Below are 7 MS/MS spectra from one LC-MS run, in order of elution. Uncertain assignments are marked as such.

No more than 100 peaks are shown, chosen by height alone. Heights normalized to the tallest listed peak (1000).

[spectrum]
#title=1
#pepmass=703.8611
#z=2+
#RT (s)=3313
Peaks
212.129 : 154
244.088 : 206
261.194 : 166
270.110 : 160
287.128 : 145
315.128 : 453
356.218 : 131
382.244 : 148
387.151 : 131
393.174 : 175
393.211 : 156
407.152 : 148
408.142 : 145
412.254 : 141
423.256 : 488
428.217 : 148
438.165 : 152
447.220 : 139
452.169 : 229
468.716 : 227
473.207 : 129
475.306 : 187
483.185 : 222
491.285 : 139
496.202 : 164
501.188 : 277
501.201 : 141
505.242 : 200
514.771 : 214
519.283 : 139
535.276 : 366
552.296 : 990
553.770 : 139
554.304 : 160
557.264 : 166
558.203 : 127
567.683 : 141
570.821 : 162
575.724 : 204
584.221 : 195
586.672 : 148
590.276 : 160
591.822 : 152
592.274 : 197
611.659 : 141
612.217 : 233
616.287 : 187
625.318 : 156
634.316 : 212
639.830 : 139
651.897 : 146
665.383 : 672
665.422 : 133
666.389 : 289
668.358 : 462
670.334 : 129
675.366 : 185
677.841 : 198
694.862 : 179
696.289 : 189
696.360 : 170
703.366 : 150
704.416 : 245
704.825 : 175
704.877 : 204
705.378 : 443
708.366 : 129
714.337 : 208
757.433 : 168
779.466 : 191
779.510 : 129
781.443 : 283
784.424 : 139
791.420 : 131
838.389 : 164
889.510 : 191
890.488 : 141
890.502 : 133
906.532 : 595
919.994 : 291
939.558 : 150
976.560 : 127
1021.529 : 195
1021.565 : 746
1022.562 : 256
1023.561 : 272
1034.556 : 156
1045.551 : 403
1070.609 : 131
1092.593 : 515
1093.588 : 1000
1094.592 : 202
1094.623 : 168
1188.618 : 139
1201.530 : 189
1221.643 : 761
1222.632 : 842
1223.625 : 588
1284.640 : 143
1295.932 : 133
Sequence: (+57.02)-GAEADQIIEYLK [65%] / GAE(+57.02)ADQIIEYLK [10%] / another sequence or form [25%]
Positional isomers that this scan does not fully resolve.
Precursor neutral mass: 1405.708 Da
Explained peaks (first sequence): 315.128 is b3 | 356.218 is internal IIE | 387.151 is internal AEAD | 423.256 is y3 | 483.185 is b5-18 | 501.188 is b5 | 535.276 is y4-17 | 552.296 is y4 | 612.217 is b6-17 | 665.383 is y5 | 666.389 is y5 13C | 694.862 is precursor-18^2 | 838.389 is b8-17 | 889.510 is y7-17 | 906.532 is y7 | 1021.565 is y8 | 1022.562 is y8 13C | 1023.561 is y8 13C2 | 1092.593 is y9 | 1221.643 is y10

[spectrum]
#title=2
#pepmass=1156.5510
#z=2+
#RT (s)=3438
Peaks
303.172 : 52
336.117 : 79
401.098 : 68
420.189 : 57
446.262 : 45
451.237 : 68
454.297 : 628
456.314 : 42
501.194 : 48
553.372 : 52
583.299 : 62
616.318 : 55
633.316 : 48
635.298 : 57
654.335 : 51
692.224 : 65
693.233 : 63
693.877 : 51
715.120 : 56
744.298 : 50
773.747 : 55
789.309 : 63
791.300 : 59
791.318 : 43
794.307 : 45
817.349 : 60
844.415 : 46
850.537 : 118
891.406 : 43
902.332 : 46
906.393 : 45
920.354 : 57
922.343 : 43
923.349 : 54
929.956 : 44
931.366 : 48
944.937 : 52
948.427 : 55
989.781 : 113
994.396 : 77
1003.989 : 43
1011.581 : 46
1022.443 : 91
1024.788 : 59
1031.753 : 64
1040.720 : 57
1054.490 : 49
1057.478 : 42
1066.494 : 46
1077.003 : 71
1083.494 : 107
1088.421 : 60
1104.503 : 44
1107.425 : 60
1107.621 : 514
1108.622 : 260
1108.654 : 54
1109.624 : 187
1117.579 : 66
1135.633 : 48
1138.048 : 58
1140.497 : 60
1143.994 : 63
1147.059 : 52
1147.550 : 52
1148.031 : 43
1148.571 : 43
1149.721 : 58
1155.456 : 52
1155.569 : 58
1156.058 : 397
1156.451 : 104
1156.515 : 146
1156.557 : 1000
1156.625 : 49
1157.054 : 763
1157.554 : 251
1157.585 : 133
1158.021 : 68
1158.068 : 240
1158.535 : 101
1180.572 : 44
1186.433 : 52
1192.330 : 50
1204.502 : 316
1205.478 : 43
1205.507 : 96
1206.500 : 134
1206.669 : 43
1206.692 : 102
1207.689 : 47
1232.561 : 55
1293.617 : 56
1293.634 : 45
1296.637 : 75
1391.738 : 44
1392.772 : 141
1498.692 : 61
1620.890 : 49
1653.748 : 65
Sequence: EC(+57.02)IC(+57.02)EVEGQ(+0.98)VPC(+57.02)PSLVPLPK [75%] / another sequence or form [25%]
Precursor neutral mass: 2311.087 Da
Explained peaks: 454.297 is y4 | 553.372 is y5 | 692.224 is b5 | 791.300 is b6 | 850.537 is y8 | 902.332 is b7-18 | 920.354 is b7 | 1088.421 is b9-18 | 1107.621 is y10 | 1108.622 is y10 13C | 1109.624 is y10 13C2 | 1156.557 is precursor^2 | 1157.054 is precursor^2 13C | 1157.554 is precursor^2 13C2 | 1205.478 is b10 | 1206.692 is y11 | 1207.689 is y11 13C | 1392.772 is y13 | 1620.890 is y15

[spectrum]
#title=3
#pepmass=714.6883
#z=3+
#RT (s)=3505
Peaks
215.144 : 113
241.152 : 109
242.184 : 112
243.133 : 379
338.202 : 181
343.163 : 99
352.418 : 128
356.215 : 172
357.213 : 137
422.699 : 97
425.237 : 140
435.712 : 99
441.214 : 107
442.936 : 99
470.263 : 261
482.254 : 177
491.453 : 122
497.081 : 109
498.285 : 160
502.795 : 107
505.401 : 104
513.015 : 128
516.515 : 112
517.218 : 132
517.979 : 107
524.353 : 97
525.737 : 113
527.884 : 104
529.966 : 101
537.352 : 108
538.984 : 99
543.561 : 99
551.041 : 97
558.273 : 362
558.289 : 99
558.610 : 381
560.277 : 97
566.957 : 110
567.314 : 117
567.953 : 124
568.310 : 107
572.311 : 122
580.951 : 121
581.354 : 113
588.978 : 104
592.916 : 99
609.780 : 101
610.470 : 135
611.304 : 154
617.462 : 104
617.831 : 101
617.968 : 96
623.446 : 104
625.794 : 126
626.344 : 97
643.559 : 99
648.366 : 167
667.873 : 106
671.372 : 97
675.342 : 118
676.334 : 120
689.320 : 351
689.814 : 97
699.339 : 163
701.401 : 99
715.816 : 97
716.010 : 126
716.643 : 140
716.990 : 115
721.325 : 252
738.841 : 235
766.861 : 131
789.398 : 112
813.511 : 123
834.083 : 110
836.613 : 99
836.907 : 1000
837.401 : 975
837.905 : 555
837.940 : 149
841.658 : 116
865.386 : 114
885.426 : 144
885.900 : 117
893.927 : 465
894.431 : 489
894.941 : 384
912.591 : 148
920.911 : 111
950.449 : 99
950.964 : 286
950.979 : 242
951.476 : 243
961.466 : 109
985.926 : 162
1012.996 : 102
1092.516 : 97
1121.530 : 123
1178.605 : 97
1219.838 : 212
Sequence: ELLNPVVEFVSH(+57.02)PSTTC(+57.02)R [35%] / ELLNPVVE(+57.02)FVSHPSTTC(+57.02)R [5%] / another sequence or form [60%]
Positional isomers that this scan does not fully resolve.
Precursor neutral mass: 2141.043 Da
Explained peaks (first sequence): 243.133 is b2 | 338.202 is b3-18 | 356.215 is b3 | 425.237 is internal PVVE | 470.263 is b4 | 567.314 is b5 | 648.366 is b6-18 | 671.372 is internal PVVEFV | 689.320 is y11^2 | 721.325 is y6 | 738.841 is y12^2 | 836.907 is y14^2 | 885.426 is y15-17^2 | 893.927 is y15^2 | 894.431 is y15^2 13C | 894.941 is y15^2 13C2

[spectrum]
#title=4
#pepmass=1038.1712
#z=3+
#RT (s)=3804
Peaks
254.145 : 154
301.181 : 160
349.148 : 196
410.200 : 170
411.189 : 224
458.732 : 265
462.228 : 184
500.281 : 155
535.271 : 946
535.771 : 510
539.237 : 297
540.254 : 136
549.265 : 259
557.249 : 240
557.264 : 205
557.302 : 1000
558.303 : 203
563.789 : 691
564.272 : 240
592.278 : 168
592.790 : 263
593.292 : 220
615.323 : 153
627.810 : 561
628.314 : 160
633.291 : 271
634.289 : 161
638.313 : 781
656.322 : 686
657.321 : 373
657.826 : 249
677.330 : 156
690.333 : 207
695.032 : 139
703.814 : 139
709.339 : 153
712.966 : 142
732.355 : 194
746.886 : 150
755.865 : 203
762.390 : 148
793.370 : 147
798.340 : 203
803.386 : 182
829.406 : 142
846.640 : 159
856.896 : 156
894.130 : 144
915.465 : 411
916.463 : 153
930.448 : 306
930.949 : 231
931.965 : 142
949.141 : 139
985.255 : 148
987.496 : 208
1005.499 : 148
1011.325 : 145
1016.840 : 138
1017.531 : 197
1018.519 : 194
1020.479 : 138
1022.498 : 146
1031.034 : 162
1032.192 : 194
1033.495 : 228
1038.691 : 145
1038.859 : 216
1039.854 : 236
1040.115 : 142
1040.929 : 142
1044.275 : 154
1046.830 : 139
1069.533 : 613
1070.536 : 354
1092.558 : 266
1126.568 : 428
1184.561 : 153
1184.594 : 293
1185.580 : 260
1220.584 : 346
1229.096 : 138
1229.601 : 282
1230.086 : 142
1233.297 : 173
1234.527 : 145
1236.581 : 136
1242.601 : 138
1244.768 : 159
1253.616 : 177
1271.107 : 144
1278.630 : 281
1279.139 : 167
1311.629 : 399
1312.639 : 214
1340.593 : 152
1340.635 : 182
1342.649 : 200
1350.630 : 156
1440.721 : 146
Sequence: (+57.02)-ELEQVC(+57.02)NPIISGLYQGAGGPGPGGFGAQGPK [35%] / another sequence or form [65%]
Precursor neutral mass: 3111.492 Da
Explained peaks: 301.181 is y3 | 349.148 is internal YQG | 411.189 is b3-18 | 500.281 is y5 | 535.271 is y12^2 | 535.771 is y12^2 13C | 539.237 is b4-18 | 557.264 is b4 | 557.302 is y6 | 558.303 is y6 13C | 563.789 is y13^2 | 627.810 is y15^2 | 628.314 is y15^2 13C | 638.313 is b5-18 | 656.322 is b5 | 657.321 is b5 13C | 793.370 is y18-17^2 | 798.340 is b6-18 | 915.465 is y10 | 916.463 is y10 13C | 930.448 is y21^2 | 930.949 is y21^2 13C | 1069.533 is y12 | 1070.536 is y12 13C | 1126.568 is y13 | 1220.584 is y26-17^2 | 1229.096 is y26^2 | 1229.601 is y26^2 13C | 1236.581 is b10-17 | 1253.616 is b10 | 1278.630 is y27^2 | 1279.139 is y27^2 13C | 1311.629 is y16 | 1312.639 is y16 13C | 1340.635 is b11 | 1342.649 is y28^2

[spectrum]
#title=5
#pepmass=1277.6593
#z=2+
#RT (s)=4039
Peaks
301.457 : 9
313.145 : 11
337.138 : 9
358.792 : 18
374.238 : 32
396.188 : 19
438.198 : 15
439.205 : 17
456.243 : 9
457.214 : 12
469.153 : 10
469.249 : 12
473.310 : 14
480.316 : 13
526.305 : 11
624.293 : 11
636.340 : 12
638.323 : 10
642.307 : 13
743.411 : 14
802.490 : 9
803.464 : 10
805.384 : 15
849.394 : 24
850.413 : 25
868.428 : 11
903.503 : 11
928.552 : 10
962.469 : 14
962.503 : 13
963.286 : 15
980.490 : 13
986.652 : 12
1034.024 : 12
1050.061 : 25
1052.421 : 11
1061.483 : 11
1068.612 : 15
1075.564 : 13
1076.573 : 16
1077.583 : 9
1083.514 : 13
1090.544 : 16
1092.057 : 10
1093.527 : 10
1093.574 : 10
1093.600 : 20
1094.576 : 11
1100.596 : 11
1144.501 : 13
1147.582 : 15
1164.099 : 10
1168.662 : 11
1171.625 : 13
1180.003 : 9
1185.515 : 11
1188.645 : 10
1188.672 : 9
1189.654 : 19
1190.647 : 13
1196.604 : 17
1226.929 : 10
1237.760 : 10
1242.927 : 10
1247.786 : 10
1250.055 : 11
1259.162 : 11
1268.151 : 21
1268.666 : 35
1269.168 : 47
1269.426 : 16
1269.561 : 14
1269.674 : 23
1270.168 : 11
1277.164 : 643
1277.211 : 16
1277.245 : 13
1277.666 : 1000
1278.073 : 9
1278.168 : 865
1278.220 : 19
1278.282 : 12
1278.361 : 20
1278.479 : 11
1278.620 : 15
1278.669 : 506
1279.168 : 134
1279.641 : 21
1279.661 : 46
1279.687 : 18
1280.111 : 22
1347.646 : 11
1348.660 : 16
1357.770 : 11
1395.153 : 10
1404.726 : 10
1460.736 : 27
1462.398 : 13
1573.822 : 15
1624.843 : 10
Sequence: EPQTPTNVIILSEAEEESLVLNK with an M+1 precursor [45%] / another sequence or form [55%]
Precursor neutral mass: 2553.304 Da (M+1 peak)
Explained peaks: 374.238 is y3 | 438.198 is b4-18 | 473.310 is y4 | 849.394 is b8-18 | 962.503 is b9-18 | 980.490 is b9 | 1075.564 is b10-18 | 1076.573 is b10-17 | 1077.583 is b10-17 13C | 1093.600 is b10 | 1164.099 is y21^2 | 1188.672 is b11-18 | 1189.654 is b11-17 | 1190.647 is b11-17 13C | 1268.151 is precursor-18^2 | 1277.164 is precursor^2 | 1277.666 is precursor^2 13C | 1278.168 is precursor^2 13C2 | 1347.646 is y12 | 1348.660 is y12 13C | 1404.726 is b13-18 | 1460.736 is y13 | 1573.822 is y14

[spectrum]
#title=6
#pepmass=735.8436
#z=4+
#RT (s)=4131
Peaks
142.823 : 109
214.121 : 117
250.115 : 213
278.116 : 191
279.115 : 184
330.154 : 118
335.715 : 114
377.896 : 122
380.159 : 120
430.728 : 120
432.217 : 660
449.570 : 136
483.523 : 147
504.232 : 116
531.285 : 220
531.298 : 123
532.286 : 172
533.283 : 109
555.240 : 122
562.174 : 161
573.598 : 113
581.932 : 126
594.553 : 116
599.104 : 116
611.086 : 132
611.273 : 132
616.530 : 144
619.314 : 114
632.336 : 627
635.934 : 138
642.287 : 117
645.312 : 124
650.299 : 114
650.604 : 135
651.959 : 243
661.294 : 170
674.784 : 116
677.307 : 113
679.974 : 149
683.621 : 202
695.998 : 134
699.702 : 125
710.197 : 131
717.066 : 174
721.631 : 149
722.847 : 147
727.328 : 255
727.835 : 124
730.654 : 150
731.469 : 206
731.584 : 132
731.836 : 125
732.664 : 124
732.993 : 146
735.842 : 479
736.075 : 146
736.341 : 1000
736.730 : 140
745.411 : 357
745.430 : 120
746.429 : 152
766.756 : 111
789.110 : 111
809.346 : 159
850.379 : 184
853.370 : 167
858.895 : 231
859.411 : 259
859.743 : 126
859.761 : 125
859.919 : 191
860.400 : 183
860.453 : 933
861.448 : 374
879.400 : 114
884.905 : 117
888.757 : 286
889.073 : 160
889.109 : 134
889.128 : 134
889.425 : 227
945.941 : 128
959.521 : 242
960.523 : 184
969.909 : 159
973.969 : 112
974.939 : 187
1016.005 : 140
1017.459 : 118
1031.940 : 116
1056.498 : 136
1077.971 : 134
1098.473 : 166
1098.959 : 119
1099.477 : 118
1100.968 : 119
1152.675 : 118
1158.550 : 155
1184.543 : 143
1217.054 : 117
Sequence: NYSPYYNTIDDLKDQIVDLTVGNNK with a calcium ion in place of two protons (+37.947 Da) (unlocalised) [40%] / another sequence or form [60%]
Precursor neutral mass: 2939.345 Da
Explained peaks: 250.115 is a2 | 278.116 is b2 | 430.728 is y8^2 | 432.217 is y4 | 531.285 is y5 | 632.336 is y6 | 677.307 is y12^2 | 731.584 is precursor-17^4 | 731.836 is precursor-17^4 13C | 735.842 is precursor^4 | 745.411 is y7 | 859.411 is y22^3 | 859.743 is y22^3 13C | 860.453 is y8 | 959.521 is y9 | 960.523 is y9 13C | 1031.940 is b17-18^2 | 1098.473 is b18^2 | 1158.550 is y20^2

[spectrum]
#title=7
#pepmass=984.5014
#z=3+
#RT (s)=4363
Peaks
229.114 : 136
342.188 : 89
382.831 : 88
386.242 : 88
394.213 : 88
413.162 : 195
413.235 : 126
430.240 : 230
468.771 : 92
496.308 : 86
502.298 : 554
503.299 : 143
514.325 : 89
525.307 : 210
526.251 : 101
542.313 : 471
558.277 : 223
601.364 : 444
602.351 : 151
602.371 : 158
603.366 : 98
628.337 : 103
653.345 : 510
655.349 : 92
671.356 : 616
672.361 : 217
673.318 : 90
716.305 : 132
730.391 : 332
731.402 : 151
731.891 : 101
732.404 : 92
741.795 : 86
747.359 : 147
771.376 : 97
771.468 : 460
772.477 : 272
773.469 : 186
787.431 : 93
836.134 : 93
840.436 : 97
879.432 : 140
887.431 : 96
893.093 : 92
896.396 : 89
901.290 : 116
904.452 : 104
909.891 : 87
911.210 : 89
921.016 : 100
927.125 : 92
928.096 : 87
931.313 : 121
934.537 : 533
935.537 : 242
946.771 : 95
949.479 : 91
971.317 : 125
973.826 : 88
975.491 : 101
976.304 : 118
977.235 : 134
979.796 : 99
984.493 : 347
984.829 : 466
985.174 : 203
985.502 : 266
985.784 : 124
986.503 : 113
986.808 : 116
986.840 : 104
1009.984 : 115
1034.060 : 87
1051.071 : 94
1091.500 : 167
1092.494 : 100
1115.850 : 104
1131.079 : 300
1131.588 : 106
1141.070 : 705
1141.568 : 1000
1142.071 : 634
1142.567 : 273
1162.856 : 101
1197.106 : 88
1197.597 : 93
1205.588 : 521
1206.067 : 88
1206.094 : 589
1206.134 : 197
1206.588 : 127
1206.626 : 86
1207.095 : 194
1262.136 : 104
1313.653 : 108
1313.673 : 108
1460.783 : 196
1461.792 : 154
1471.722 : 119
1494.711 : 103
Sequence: LDVTIEPSEEPLFPADELYGIVGANLK plus a sodium ion in place of a proton (+21.982 Da), site not determined [40%] / another sequence or form [60%]
Precursor neutral mass: 2950.482 Da
Explained peaks: 229.114 is b2 | 386.242 is y8^2 | 413.162 is internal PADE | 502.298 is y5 | 503.299 is y5 13C | 526.251 is internal PADEL | 542.313 is b5 | 601.364 is y6 | 602.371 is y6 13C | 653.345 is b6-18 | 671.356 is b6 | 672.361 is b6 13C | 730.391 is y14^2 | 771.468 is y8 | 772.477 is y8 13C | 934.537 is y9 | 935.537 is y9 13C | 984.493 is precursor^3 | 984.829 is precursor^3 13C | 1141.070 is y21^2 | 1141.568 is y21^2 13C | 1142.071 is y21^2 13C2 | 1142.567 is y21^2 13C3 | 1205.588 is y22^2 | 1206.094 is y22^2 13C | 1206.588 is y22^2 13C2 | 1207.095 is y22^2 13C3 | 1262.136 is y23^2

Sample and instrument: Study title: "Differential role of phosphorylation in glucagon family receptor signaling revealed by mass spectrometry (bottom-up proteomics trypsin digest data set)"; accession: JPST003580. This one is from Homo sapiens. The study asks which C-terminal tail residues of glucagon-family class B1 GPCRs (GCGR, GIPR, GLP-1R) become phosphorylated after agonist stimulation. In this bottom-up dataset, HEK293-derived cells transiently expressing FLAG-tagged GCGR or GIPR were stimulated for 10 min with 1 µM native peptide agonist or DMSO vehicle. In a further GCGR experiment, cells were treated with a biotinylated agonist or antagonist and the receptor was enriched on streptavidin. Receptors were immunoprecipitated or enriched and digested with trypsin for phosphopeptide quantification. Sample conditions: strain: FreeStyle 293-F; material: cells; treatment: vehicle (DMSO); time: 10 min. The peptides come from proteins digested with trypsin.